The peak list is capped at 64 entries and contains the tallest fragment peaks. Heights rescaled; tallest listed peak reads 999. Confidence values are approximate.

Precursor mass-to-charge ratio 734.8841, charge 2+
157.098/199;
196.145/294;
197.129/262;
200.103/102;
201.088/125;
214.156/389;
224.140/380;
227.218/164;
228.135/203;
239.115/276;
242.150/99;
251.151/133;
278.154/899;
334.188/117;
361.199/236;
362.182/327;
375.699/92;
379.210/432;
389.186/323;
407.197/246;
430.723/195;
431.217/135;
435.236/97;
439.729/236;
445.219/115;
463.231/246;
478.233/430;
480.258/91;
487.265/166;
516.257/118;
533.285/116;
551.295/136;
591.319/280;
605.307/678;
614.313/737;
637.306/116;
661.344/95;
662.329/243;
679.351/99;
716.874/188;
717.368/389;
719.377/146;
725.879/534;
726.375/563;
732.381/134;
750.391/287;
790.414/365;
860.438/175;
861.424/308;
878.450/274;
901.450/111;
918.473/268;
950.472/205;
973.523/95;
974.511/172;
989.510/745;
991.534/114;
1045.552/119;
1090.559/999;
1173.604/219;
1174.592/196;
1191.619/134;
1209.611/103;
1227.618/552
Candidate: QLHTAQAQLAEMK, probability 99%
Mods: none
Chemical formula: C62H105N19O20S
Calculated monoisotopic mass: 1467.7504 Da
Explained intensity: 86%
From protein: Myosin-9a isoform X1 (myh9a, A0A8M2BD16)
Position in protein: 1362-1374
Organism: Danio rerio
Measured neutral mass: 1467.754 Da
Residues whose order the peaks leave open: Q1-L2, M12-K13
Assignments: 278.154 y2, 407.197 y3, 478.233 y4, 591.319 y5, 719.377 y6, 790.414 y7, 918.473 y8, 989.510 y9, 1090.559 y10, 1227.618 y11, 614.313 y11++, 242.150 b2, 379.210 b3, 480.258 b4, 551.295 b5, 679.351 b6, 750.391 b7, 375.699 b7++, 878.450 b8, 439.729 b8++, 991.534 b9, 1191.619 b11, 389.186 y3-H2O, 901.450 y8-NH3, 1209.611 y11-H2O, 605.307 y11-H2O++, 224.140 b2-H2O, 361.199 b3-H2O, 362.182 b3-NH3, 463.231 b4-NH3, 533.285 b5-H2O, 661.344 b6-H2O, 662.329 b6-NH3, 732.381 b7-H2O, 860.438 b8-H2O, 861.424 b8-NH3, 430.723 b8-H2O++, 431.217 b8-NH3++, 973.523 b9-H2O, 974.511 b9-NH3, 487.265 b9-H2O++, 1045.552 b10-NH3, 1173.604 b11-H2O, 1174.592 b11-NH3, 214.156 a2, 725.879 precursor-H2O++, 726.375 precursor-NH3++, 200.103 int AQ, 201.088 int AE, 239.115 int HT, 251.151 int LH

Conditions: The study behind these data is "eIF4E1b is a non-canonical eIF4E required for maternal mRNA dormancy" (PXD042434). Organism(s): Danio rerio. The peptides come from proteins digested with trypsin. These are HCD spectra.